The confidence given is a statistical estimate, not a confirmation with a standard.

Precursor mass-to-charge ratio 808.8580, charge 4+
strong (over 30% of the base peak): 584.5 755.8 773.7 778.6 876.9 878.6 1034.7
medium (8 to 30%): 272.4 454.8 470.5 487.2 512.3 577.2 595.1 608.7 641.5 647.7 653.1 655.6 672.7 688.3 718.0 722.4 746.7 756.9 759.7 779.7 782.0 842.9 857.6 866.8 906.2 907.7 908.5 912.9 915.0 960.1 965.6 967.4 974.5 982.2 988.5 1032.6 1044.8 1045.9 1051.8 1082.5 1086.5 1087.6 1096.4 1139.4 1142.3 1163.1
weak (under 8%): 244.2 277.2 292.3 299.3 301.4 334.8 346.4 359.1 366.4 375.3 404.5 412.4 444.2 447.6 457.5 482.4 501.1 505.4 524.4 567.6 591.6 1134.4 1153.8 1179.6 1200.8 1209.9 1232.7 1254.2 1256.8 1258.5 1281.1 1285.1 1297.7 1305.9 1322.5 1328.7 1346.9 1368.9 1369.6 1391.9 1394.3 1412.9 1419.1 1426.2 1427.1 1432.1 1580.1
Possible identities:
  THAVSVSETDDYAE[Carbamidomethyl]IIDEEDTYTMPSTR - very weak
  THAVSVSETDDYAEIIDEED[Carbamidomethyl]TYTMPSTR - very weak
  THAVSVSETDDYAEIIDEEDTYTM[Carbamidomethyl]PSTR - very weak
  THAVSVSETDDYAEIIDEE[Carbamidomethyl]DTYTMPSTR - very weak
Localization is not certain.
Annotated peaks under the best match: {"577.2": "b6-H2O", "782.0": "b14++", "1044.8": "y27+++", "1045.9": "y17++", "1139.4": "b20++", "1142.3": "b11", "1412.9": "y24++"}

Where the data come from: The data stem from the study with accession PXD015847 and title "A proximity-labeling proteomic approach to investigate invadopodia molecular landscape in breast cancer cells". Sample organism: Homo sapiens. BioID proximity biotinylation was used to map the in-cell neighbours of the invadopodia protein Tks5 in MDA-MB-231 breast cancer cells seeded on gelatin. Biotinylated proteins captured from cells expressing full-length Tks5-BirA*, PX-domain-deleted Tks5-BirA* (short form, not localized to invadopodia) or BirA* alone were compared by label-free quantification, with biological duplicates each injected three times. Sample details: strain: MDA-MB-231; material: cells; extract: avidin pulldown of biotinylated proteins. Enzymatic digestion was performed using trypsin. MS instrument: LTQ Orbitrap Velos. Fragment masses are of low resolution, good to about 0.5 m/z.